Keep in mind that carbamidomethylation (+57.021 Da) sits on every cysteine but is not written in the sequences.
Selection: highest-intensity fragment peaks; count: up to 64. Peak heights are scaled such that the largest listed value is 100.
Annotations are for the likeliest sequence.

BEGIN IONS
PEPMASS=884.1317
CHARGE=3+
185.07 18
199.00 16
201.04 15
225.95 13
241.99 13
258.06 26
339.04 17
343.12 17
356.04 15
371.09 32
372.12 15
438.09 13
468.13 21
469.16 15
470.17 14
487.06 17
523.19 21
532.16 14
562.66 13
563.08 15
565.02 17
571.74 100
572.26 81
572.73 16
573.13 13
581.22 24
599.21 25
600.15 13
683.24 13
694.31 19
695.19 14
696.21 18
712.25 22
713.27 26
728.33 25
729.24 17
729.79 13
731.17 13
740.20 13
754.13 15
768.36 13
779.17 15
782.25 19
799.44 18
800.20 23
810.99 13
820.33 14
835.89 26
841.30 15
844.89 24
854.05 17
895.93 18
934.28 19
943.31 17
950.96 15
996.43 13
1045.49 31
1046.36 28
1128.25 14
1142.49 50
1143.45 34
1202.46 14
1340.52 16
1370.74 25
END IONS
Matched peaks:
343.12	y_3
820.33	y_8
1045.49	y_10
523.19	y_10^2
1142.49	y_11
571.74	y_11^2
1340.52	y_13
728.33	y_14^2
841.30	y_16^2
599.21	b_5
712.25	b_6
339.04	b_3-H2O
468.13	b_4-H2O
581.22	b_5-H2O
694.31	b_6-H2O
201.04	a_2
600.15	b_5 iso1
1143.45	y_11 iso1
Suggested sequence: EVQELIQELIDPTPPQTSTTSPVK
Estimated confidence: 0.90
PTMs: none | Calculated monoisotopic mass: 2649.3749 Da | Explained intensity: 36% | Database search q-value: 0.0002 | Protein match: KWG Leptospira (Tery_2057, Q113M6) | Location: 24-47 | Precursor neutral mass: 2649.373 Da | Stretches of unproven order: E1-L5, Q7-E8, P12-T13, P15-Q16, T17-S21, P22-K24

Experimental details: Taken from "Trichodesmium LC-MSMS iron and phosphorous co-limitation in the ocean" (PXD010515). The sample originates from Trichodesmium erythraeum IMS101. Conditions of this sample: strain: IMS101. Digestion enzyme: trypsin. Instrument | Orbitrap Fusion. Fragment masses are of low resolution, good to about 0.5 m/z.